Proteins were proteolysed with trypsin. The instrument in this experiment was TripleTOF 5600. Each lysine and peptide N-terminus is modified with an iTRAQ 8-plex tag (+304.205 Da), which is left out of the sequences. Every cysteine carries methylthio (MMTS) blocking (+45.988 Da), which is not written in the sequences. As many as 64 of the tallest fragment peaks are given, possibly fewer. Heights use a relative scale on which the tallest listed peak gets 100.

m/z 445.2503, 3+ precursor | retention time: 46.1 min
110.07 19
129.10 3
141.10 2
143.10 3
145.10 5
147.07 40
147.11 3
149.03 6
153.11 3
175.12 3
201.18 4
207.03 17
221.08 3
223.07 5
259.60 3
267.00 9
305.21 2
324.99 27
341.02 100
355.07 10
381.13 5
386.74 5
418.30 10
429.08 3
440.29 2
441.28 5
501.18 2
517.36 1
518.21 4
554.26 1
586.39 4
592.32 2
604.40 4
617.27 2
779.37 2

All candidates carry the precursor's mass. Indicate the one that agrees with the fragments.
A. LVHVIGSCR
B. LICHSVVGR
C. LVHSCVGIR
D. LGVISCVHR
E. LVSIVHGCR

Select E (LVSIVHGCR). How many b and y ions does each candidate match? 3 for A, 2 for B, 3 for C, 2 for D and 8 for E.

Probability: 0.99
Explained peaks: {"110.07": "imm. H", "418.30": "b1", "381.13": "y3", "518.21": "y4", "604.40": "b3", "586.39": "b3-18", "175.12": "y1", "259.60": "y4^2+", "305.21": "tag ion", "501.18": "y4-17", "617.27": "y5", "517.36": "b2"}